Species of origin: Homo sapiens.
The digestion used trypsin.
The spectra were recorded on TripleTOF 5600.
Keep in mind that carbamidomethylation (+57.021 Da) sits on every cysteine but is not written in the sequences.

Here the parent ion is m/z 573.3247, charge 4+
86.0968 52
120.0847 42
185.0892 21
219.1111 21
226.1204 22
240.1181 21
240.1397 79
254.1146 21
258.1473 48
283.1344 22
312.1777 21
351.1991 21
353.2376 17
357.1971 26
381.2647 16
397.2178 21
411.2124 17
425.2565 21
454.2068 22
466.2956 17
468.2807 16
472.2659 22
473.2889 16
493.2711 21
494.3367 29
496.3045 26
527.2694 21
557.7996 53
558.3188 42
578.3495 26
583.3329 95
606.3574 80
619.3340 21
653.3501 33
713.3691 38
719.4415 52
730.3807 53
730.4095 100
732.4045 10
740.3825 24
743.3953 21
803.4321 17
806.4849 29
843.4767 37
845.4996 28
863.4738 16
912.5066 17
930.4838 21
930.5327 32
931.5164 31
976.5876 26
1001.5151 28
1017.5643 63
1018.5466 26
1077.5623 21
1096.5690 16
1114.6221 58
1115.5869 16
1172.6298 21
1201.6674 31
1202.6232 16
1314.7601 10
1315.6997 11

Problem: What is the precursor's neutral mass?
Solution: 2289.270 Da, i.e. (m/z − 1.00728) × 4.

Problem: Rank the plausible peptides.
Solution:
  GTVLPQGPLLLSPSSLFSALHR: confident, 99%

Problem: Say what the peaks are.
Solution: L/I immonium (86.0968), int PQ (226.1204), y4-NH3^2+ (240.1397), b3 (258.1473), y2 (312.1777), y6-NH3^2+ (357.1971), y3 (425.2565), b5 (468.2807), y4 (496.3045), y10^2+ (557.7996), y5 (583.3329), b7 (653.3501), y6-NH3 (713.3691), y6 (730.4095), b8-H2O (732.4045), y7 (843.4767), b9-H2O (845.4996), y8-H2O (912.5066), y8 (930.5327), b10 (976.5876), y9 (1017.5643), y10-H2O (1096.5690), y10 (1114.6221)

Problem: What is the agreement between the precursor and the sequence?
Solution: By calculation the m/z is 573.3284, which means an error of -6.5 ppm.

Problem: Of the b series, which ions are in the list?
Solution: b3, b5, b7 and b10.

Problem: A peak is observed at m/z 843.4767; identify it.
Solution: The ion y7 accounts for m/z 843.4767: the last 7 residues (LFSALHR), charge 1+.

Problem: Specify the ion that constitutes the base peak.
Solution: Peak m/z 730.4095 -> y6: the last 6 residues (FSALHR), charge 1+.